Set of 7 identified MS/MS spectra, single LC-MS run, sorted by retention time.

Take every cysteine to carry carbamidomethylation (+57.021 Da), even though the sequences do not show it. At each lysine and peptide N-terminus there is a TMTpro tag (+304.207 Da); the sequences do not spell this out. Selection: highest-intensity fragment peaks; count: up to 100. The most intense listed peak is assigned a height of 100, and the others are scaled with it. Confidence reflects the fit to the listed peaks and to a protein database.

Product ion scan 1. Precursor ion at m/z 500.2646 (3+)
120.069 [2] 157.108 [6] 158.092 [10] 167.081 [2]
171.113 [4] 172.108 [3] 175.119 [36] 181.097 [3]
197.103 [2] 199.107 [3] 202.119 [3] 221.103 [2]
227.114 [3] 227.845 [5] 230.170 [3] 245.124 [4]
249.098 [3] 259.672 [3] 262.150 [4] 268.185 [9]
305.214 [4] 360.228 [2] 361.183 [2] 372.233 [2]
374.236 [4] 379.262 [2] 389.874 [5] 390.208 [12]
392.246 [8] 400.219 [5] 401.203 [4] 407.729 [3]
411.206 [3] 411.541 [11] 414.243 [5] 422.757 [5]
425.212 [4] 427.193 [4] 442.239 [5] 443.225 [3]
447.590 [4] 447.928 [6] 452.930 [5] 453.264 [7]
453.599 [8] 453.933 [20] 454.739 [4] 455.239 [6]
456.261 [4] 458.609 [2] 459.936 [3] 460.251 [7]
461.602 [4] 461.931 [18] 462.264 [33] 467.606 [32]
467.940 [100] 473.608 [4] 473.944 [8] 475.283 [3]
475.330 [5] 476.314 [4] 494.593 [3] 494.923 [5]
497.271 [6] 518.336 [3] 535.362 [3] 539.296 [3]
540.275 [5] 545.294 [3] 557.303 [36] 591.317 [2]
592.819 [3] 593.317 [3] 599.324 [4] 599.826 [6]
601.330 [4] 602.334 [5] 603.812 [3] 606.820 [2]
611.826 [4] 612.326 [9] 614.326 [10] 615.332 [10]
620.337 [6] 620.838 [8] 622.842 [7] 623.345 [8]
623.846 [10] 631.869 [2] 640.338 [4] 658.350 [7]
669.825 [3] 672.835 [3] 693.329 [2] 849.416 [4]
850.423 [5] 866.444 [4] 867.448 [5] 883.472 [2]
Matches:
- GRS[Phospho]RTPPTSR (90%)
- GRSRT[Phospho]PPTSR (5%)
Formula: C52[13C]7H105N20[15N]2O21P; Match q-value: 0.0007; Protein: Serine/arginine repetitive matrix protein 2 (SRRM2, Q9UQ35)
Peak labels, taking the likeliest candidate: 157.108 is y1-H2O; 158.092 is y1-NH3; 175.119 is y1; 245.124 is y2-NH3; 259.672 is b2++; 262.150 is y2; 305.214 is intact tag; 372.233 is b4-H3PO4++; 407.729 is y7++; 422.757 is b5-H3PO4++; 442.239 is y4-H2O; 443.225 is y4-NH3; 460.251 is y4; 467.606 is precursor-H3PO4+++; 494.593 is precursor-NH3+++; 494.923 is precursor-NH3+++ isotope; 518.336 is b2; 539.296 is y5-H2O; 540.275 is y5-NH3; 557.303 is y5; 640.338 is y6-H2O; 658.350 is y6; 883.472 is y8-H3PO4

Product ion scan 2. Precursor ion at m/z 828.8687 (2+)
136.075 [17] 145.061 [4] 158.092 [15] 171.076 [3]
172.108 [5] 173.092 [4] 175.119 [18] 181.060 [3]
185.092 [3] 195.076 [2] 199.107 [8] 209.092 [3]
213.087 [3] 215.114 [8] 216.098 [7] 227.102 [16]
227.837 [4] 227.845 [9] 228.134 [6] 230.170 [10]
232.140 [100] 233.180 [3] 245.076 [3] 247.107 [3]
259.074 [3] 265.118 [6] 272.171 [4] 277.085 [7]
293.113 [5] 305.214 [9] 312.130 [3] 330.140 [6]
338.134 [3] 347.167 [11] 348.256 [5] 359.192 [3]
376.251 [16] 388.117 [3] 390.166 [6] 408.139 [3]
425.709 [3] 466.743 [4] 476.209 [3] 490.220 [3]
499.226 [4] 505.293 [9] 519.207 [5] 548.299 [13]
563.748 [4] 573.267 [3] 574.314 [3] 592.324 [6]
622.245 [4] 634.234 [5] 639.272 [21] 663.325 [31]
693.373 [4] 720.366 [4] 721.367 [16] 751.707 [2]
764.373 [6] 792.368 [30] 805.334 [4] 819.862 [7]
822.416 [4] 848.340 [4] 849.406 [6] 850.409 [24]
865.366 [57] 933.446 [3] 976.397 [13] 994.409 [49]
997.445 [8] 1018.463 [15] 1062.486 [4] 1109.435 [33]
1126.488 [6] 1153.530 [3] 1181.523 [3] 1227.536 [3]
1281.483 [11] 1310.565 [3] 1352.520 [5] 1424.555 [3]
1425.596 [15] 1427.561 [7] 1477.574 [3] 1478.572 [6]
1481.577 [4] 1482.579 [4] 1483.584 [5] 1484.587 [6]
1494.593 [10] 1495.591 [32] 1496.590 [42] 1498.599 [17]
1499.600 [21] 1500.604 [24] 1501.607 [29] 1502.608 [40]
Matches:
- AGDDEPEYEDGR (99%)
Formula: C62[13C]7H102N16[15N]2O29; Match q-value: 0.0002; Protein: DNA (cytosine-5)-methyltransferase 3A (DNMT3A, Q9Y6K1)
Peak labels: 136.075 is imm(Y); 158.092 is y1-NH3; 175.119 is y1; 199.107 is int(EP-CO); 209.092 is int(EP-H2O); 215.114 is y2-NH3; 227.102 is int(EP); 232.140 is y2; 245.076 is int(DE); 265.118 is int(EY-CO); 293.113 is int(EY); 305.214 is intact tag; 330.140 is y3-NH3; 347.167 is y3; 348.256 is a1; 376.251 is b1; 390.166 is int(PEY); 408.139 is int(YED); 476.209 is y4; 519.207 is int(EPEY); 548.299 is b3; 622.245 is y5-NH3; 634.234 is int(PEYED); 639.272 is y5; 663.325 is b4; 764.373 is a5; 792.368 is b5; 819.862 is precursor-H2O++; 848.340 is y7-NH3; 865.366 is y7; 976.397 is y8-H2O; 994.409 is y8; 1018.463 is b7; 1109.435 is y9; 1153.530 is a8; 1181.523 is b8; 1281.483 is y11; 1310.565 is b9; 1425.596 is b10

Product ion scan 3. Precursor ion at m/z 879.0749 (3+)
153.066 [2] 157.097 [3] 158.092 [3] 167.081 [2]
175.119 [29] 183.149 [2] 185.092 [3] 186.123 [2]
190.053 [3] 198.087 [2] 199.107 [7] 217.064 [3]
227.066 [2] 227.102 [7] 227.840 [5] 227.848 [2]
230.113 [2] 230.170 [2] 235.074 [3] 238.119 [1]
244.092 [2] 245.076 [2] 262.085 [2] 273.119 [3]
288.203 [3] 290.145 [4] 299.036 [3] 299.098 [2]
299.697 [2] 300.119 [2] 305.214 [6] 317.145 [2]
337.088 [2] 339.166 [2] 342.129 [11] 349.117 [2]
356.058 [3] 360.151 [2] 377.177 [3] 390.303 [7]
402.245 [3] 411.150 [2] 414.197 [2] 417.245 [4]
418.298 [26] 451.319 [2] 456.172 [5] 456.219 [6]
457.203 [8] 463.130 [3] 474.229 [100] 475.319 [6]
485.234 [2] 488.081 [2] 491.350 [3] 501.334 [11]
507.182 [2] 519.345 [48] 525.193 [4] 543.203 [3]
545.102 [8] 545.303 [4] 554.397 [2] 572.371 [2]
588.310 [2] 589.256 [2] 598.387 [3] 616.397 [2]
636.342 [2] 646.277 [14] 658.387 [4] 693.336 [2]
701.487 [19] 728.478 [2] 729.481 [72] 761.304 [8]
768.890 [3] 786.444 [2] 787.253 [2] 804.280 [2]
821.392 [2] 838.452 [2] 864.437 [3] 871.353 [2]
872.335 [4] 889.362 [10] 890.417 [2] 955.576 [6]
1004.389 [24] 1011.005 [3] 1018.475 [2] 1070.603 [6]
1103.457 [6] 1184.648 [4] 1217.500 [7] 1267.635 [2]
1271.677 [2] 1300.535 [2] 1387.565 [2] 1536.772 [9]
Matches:
- LTPLPEDNSM[Oxidation]NVDQDGDPSDR (99%)
Formula: C101[13C]7H172N28[15N]2O44S; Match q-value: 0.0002; Protein: DNA-dependent protein kinase catalytic subunit (PRKDC, P78527)
Peak labels: 157.097 is int(PS-CO); 158.092 is y1-NH3; 167.081 is int(PS-H2O); 175.119 is y1; 185.092 is int(PS); 199.107 is int(TP); 217.064 is int(SM[Oxidation]-H2O); 227.066 is int(ED-H2O); 227.102 is int(PE); 235.074 is int(SM[Oxidation]); 244.092 is int(DQ); 245.076 is int(ED); 262.085 is int(M[Oxidation]N); 273.119 is y2-NH3; 290.145 is y2; 300.119 is int(DPS); 305.214 is intact tag; 342.129 is int(PED); 349.117 is int(NSM[Oxidation]); 360.151 is y3-NH3; 377.177 is y3; 390.303 is a1; 418.298 is b1; 456.172 is int(PEDN); 456.219 is y4-H2O; 457.203 is y4-NH3; 474.229 is y4; 491.350 is a2; 501.334 is b2-H2O; 519.345 is b2; 543.203 is int(PEDNS); 589.256 is y5; 598.387 is b3-H2O; 616.397 is b3; 646.277 is y6; 701.487 is a4; 729.481 is b4; 761.304 is y7; 871.353 is y8-H2O; 872.335 is y8-NH3; 889.362 is y8; 955.576 is b6; 1004.389 is y9; 1070.603 is b7; 1103.457 is y10; 1184.648 is b8; 1217.500 is y11; 1271.677 is b9; 1300.535 is y12-CH4SO; 1387.565 is y13-CH4SO

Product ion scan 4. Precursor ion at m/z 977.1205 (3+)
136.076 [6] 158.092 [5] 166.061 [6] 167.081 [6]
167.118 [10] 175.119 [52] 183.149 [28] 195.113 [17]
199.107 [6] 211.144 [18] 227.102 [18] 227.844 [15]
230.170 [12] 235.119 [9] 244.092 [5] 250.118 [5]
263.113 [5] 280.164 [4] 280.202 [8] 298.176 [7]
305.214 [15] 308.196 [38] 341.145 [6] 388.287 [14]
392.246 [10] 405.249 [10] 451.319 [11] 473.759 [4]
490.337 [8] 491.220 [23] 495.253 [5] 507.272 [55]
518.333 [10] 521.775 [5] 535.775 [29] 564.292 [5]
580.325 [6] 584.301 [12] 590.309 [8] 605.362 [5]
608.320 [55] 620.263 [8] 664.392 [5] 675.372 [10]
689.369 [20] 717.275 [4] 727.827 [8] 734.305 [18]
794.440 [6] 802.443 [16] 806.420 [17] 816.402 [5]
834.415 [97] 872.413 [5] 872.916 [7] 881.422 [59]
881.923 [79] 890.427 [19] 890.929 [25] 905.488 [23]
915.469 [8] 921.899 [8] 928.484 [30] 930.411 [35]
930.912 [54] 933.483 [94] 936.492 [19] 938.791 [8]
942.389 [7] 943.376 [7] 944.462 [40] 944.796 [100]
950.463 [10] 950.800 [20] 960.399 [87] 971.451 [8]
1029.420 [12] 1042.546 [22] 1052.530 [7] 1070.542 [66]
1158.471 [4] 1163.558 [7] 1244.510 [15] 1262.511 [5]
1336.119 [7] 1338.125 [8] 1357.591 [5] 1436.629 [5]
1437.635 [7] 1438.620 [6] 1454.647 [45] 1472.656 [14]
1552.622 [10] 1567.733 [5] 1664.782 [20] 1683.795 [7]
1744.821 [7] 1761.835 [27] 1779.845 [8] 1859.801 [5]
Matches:
- SDTPEVHPPLPISQS[Phospho]PENESNDR (95%)
Formula: C114[13C]7H191N32[15N]2O48P; Protein: Histone-lysine N-methyltransferase 2A (KMT2A, Q03164)
Peak labels: 158.092 is y1-NH3; 167.118 is int(PP-CO); 175.119 is y1; 183.149 is int(PL-CO); 195.113 is int(PP); 199.107 is int(TP); 211.144 is int(PL); 227.102 is int(PE); 235.119 is int(HP); 244.092 is int(EN); 280.164 is int(PIS-H2O); 298.176 is int(PIS); 305.214 is intact tag; 308.196 is int(PPL); 341.145 is int(PEN); 392.246 is b1; 405.249 is int(PPLP); 491.220 is y4; 507.272 is b2; 518.333 is int(PPLPI); 535.775 is b7++; 580.325 is a3; 584.301 is b8++; 590.309 is b3-H2O; 605.362 is int(PPLPIS); 608.320 is b3; 620.263 is y5; 689.369 is b10++; 717.275 is y6-NH3; 727.827 is y13-H3PO4++; 734.305 is y6; 794.440 is b12++; 806.420 is a5; 816.402 is b5-H2O; 834.415 is b5; 881.422 is y16-H3PO4++; 881.923 is y16-H3PO4++ isotope; 905.488 is a6; 915.469 is b6-H2O; 921.899 is y16-NH3++; 930.411 is y16++; 930.912 is y16++ isotope; 933.483 is b6; 936.492 is b15-H3PO4++; 942.389 is y8-H2O; 943.376 is y8-NH3; 944.462 is precursor-H3PO4+++; 944.796 is precursor-H3PO4+++ isotope; 960.399 is y8; 971.451 is precursor-NH3+++; 1029.420 is y9-H3PO4; 1042.546 is a7; 1052.530 is b7-H2O; 1070.542 is b7; 1244.510 is y11-H3PO4; 1357.591 is y12-H3PO4; 1454.647 is y13-H3PO4; 1552.622 is y13; 1567.733 is y14-H3PO4; 1664.782 is y15-H3PO4; 1761.835 is y16-H3PO4; 1859.801 is y16

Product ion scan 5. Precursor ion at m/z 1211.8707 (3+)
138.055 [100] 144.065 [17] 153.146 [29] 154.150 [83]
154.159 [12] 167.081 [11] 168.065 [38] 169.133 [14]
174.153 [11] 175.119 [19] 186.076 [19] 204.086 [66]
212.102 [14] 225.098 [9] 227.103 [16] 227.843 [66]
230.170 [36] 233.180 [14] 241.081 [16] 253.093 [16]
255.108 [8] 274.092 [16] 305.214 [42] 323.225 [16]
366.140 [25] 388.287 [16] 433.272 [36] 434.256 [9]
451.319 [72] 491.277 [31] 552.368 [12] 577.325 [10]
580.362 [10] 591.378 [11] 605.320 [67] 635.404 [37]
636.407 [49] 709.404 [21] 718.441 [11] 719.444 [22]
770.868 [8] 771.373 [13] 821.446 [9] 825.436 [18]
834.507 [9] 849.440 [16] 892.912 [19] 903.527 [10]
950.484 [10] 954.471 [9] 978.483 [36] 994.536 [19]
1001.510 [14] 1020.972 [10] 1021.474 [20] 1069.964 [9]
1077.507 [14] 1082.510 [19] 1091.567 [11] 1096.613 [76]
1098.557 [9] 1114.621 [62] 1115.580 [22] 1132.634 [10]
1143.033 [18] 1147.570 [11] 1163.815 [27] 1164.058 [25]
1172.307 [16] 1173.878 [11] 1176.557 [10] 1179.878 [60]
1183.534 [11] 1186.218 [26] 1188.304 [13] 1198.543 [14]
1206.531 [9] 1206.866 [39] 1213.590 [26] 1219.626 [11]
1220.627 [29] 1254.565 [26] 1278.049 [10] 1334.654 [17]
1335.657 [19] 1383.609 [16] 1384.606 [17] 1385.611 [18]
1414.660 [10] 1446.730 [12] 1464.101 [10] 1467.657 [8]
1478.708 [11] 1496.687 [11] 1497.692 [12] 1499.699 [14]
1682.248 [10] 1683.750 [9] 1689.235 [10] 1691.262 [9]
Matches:
- GENPFEIQDHS[Phospho]QDQQIEGDEEDEEK (99%)
Formula: C136[13C]14H228N35[15N]4O63P; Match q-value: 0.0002; Protein: DBIRD complex subunit ZNF326 (ZNF326, Q5BKZ1)
Peak labels: 305.214 is intact tag; 451.319 is y1; 491.277 is b2; 577.325 is a3; 580.362 is y2; 605.320 is b3; 709.404 is y3; 770.868 is b11-H3PO4++; 771.373 is b11-H3PO4++ isotope; 821.446 is a5; 849.440 is b5; 950.484 is a6; 978.483 is b6; 1082.510 is y6; 1091.567 is b7; 1219.626 is b8; 1254.565 is y8; 1334.654 is b9; 1335.657 is b9 isotope; 1383.609 is y9; 1384.606 is y9 isotope; 1385.611 is y9 2nd isotope; 1496.687 is y10; 1497.692 is y10 isotope

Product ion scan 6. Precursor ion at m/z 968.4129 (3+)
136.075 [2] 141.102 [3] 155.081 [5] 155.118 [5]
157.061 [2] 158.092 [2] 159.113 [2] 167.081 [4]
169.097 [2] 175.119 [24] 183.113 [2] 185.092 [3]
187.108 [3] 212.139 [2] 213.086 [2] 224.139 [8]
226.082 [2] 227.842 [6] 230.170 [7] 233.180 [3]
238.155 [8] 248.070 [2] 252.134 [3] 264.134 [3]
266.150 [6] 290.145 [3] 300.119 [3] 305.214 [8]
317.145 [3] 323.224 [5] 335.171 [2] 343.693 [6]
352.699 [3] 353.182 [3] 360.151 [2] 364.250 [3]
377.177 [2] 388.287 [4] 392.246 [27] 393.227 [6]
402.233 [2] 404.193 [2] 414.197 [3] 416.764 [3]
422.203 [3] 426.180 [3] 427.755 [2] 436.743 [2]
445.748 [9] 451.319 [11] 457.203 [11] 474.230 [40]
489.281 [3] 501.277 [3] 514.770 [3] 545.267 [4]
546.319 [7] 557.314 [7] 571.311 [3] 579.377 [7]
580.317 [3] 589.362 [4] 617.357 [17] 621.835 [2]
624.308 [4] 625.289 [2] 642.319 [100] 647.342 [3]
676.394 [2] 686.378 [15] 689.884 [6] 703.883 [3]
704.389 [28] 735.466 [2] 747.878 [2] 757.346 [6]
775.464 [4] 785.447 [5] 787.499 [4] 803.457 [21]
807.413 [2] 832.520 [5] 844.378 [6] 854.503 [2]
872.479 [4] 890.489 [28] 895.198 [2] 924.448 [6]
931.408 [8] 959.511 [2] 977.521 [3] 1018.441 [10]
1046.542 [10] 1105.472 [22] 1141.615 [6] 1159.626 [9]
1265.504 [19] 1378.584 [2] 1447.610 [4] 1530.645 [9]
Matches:
- SPGASVSSS[Phospho]LTS[Phospho]LCSSSSDPAPSDR (85%)
- SPGASVSSS[Phospho]LT[Phospho]SLCSSSSDPAPSDR (5%)
Formula: C104[13C]7H186N30[15N]2O52P2S; Protein: NHS-like protein 3 (NHSL3, Q9P206)
Peak labels, taking the likeliest candidate: 141.102 is int(PA-CO); 155.081 is int(PG); 158.092 is y1-NH3; 159.113 is int(SV-CO); 167.081 is int(PS-H2O); 169.097 is int(PA); 175.119 is y1; 185.092 is int(PS); 187.108 is int(SV); 213.086 is int(DP); 248.070 is int(CS); 264.134 is y5-H2O++; 266.150 is int(PAP); 290.145 is y2; 300.119 is int(SDP); 305.214 is intact tag; 353.182 is int(PAPS); 360.151 is y3-NH3; 364.250 is a1; 377.177 is y3; 392.246 is b1; 457.203 is y4-NH3; 474.230 is y4; 545.267 is y5; 546.319 is b3; 589.362 is a4; 617.357 is b4; 624.308 is y6-H2O; 625.289 is y6-NH3; 642.319 is y6; 676.394 is a5; 686.378 is b5-H2O; 704.389 is b5; 757.346 is y7; 775.464 is a6; 785.447 is b6-H2O; 803.457 is b6; 844.378 is y8; 872.479 is b7-H2O; 890.489 is b7; 931.408 is y9; 959.511 is b8-H2O; 977.521 is b8; 1018.441 is y10; 1046.542 is b9-H3PO4; 1105.472 is y11; 1159.626 is b10-H3PO4; 1265.504 is y12; 1378.584 is y13; 1447.610 is y14-H3PO4

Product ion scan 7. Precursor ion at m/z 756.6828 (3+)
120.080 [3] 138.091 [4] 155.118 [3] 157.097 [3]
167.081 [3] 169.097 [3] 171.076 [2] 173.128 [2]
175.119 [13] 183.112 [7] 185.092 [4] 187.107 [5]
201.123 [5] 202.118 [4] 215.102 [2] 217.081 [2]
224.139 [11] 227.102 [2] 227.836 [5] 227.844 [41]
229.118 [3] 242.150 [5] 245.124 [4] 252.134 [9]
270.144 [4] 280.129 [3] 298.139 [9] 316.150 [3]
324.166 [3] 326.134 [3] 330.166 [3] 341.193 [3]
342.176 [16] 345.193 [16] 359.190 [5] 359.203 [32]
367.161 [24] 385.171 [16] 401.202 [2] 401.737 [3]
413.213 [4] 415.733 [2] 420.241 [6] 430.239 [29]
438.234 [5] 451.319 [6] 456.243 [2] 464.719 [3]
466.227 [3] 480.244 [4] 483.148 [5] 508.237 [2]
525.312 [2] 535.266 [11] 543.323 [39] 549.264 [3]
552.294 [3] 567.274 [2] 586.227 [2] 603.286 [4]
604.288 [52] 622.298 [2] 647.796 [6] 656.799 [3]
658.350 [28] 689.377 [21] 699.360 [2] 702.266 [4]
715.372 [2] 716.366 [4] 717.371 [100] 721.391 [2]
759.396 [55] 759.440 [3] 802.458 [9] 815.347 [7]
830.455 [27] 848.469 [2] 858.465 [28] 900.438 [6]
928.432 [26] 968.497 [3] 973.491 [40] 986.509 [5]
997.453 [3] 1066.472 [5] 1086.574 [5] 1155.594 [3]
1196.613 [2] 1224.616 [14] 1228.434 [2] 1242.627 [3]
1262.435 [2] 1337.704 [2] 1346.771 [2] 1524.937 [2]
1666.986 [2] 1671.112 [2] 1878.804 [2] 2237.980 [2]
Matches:
- DDS[Phospho]IISS[Phospho]LDVTDIAPSR (85%)
- DDS[Phospho]IIS[Phospho]SLDVTDIAPSR (10%)
Formula: C83[13C]7H153N21[15N]2O40P2; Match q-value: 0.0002; Protein: DNA repair protein XRCC4 (XRCC4, Q13426)
Peak labels, taking the likeliest candidate: 157.097 is int(PS-CO); 167.081 is int(PS-H2O); 169.097 is int(AP); 173.128 is int(IS-CO); 175.119 is y1; 183.112 is int(IS-H2O); 185.092 is int(PS); 187.107 is int(DV-CO); 201.123 is int(IS); 215.102 is int(DV); 217.081 is int(TD); 229.118 is int(LD); 245.124 is y2-NH3; 298.139 is int(DVT-H2O); 316.150 is int(DVT); 330.166 is int(TDI); 341.193 is y3-H2O; 342.176 is y3-NH3; 359.203 is y3; 401.202 is int(TDIA); 413.213 is y4-NH3; 420.241 is b1; 430.239 is y4; 483.148 is int(SS[Phospho]LD); 525.312 is y5-H2O; 535.266 is b2; 543.323 is y5; 604.288 is b3-H3PO4; 658.350 is y6; 702.266 is b3; 717.371 is b4-H3PO4; 759.396 is y7; 815.347 is b4; 830.455 is b5-H3PO4; 858.465 is y8; 900.438 is a5; 928.432 is b5; 973.491 is y9; 997.453 is b6-H2O; 1086.574 is y10; 1155.594 is y11-H3PO4; 1242.627 is y12-H3PO4

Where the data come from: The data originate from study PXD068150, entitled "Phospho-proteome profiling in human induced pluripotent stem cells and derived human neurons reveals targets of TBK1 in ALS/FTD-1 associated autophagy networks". Sample source (organism): Homo sapiens. Sample details: method: TMTpro 18-plex, Orbitrap HCD MS2. Cleavage enzyme: trypsin. Fragmentation = HCD.